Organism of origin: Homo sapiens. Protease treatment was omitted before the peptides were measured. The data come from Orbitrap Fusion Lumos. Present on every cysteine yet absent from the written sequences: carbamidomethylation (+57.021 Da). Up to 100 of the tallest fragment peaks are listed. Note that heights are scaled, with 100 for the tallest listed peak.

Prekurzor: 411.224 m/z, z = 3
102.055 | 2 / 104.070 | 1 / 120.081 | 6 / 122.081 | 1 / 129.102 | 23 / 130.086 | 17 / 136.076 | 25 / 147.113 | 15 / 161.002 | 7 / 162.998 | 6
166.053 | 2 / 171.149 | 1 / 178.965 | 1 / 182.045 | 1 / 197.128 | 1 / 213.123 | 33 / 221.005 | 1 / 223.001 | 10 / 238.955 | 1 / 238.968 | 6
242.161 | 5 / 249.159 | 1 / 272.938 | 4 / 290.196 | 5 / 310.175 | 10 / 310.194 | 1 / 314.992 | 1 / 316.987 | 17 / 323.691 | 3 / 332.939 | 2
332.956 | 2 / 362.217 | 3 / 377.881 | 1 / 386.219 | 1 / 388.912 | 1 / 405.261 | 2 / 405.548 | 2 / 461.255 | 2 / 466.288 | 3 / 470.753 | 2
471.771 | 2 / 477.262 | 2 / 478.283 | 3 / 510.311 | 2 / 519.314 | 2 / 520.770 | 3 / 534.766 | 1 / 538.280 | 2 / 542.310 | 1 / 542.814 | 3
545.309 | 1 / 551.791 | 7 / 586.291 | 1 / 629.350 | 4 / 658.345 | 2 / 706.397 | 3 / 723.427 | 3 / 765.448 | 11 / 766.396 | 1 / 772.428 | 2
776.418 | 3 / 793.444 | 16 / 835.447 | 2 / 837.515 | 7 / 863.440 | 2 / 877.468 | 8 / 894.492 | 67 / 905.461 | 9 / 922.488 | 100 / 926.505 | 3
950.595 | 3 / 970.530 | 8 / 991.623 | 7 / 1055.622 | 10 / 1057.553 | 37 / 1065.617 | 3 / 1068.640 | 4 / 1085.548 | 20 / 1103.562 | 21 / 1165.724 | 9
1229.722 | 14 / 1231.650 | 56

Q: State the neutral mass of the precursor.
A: Taking the proton mass 1.00728 off the m/z and then multiplying by 3 gives 1230.650 Da.

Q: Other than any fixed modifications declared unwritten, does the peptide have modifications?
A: Nope.

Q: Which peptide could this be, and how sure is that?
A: RVARYFEYK
Conf.: very strong, 99%

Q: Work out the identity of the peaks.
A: 922.488 b7; 894.492 a7; 1231.650 prec; 1057.553 y8-18; 136.076 Y immonium; 129.102 y1-18; 1085.548 b8; 130.086 y1-17; 793.444 b6; 147.113 y1; 765.448 a6; 310.175 y2; 120.081 b2-17(2+); 242.161 b4(2+); 629.350 b5-17; 323.691 b5(2+); 776.418 b6-17; 466.288 b4-17; 102.055 E immonium; 405.548 prec-17(3+); 538.280 y8(2+); 534.766 b8-17(2+); 586.291 y4

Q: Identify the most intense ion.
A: m/z 922.488 is assigned as b7, that is, the first 7 residues (RVARYFE), charge 1+.